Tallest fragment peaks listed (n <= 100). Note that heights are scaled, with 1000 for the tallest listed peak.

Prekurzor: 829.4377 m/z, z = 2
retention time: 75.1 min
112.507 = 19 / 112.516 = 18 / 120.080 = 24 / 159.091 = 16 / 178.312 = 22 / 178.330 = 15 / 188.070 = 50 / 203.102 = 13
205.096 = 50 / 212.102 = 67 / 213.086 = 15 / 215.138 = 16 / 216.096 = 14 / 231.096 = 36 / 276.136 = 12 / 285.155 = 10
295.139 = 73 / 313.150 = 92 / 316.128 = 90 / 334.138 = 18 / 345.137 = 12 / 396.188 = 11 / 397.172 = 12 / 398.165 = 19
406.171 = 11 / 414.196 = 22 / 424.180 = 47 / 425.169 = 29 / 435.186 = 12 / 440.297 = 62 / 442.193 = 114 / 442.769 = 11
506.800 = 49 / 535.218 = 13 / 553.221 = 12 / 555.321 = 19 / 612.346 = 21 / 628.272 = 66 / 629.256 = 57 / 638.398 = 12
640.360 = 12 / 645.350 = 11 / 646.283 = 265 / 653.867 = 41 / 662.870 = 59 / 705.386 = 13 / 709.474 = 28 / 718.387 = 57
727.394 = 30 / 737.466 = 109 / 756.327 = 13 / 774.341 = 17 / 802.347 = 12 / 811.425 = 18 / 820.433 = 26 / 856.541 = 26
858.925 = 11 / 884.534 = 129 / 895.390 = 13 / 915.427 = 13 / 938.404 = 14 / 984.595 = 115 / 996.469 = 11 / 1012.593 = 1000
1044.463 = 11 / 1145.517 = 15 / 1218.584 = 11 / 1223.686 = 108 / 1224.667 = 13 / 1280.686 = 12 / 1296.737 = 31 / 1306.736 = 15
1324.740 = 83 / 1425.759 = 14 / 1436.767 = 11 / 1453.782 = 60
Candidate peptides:
1) LGLRPTVFQPNTEW (99%)
PTMs: none | Formula: C77H116N20O21 | Monoisotopic mass: 1656.8624 Da | Precursor error: -0.9 ppm | Backbone bonds with an ion: 9 of 13 | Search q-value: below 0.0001 | Observed mass: 1656.861 Da | Peptide ends: one end was not made by the enzyme | Order taken from the database: L1-R4, P5-T6
Fragment annotation:
205.096  y1
334.138  y2
435.186  y3
646.283  y5
774.341  y6
1218.584  y10
440.297  b4
638.398  b6
737.466  b7
884.534  b8
442.769  b8²⁺
1012.593  b9
506.800  b9²⁺
555.321  b10²⁺
1223.686  b11
612.346  b11²⁺
1324.740  b12
662.870  b12²⁺
1453.782  b13
727.394  b13²⁺
316.128  y2-H2O
628.272  y5-H2O
629.256  y5-NH3
756.327  y6-H2O
1306.736  b12-H2O
653.867  b12-H2O²⁺
1436.767  b13-NH3
718.387  b13-H2O²⁺
709.474  a7
856.541  a8
984.595  a9
1296.737  a12
820.433  prec-H2O²⁺
203.102  int(TE-CO)
212.102  int(PN)
213.086  int(TE-H2O)
216.096  int(NT)
231.096  int(TE)
276.136  int(FQ)
295.139  int(PNT-H2O)
313.150  int(PNT)
345.137  int(NTE)
442.193  int(PNTE)
120.080  F immonium
159.091  W immonium

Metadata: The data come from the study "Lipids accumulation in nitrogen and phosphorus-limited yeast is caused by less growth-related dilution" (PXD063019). Species in the dataset: Yarrowia lipolytica and Rhodotorula toruloides. Sample details: strain: IFO0880; material: cells; method: label-free data-dependent acquisition, Orbitrap Fusion Lumos. Peptides were produced with trypsin as the protease. Fragmentation mode: HCD.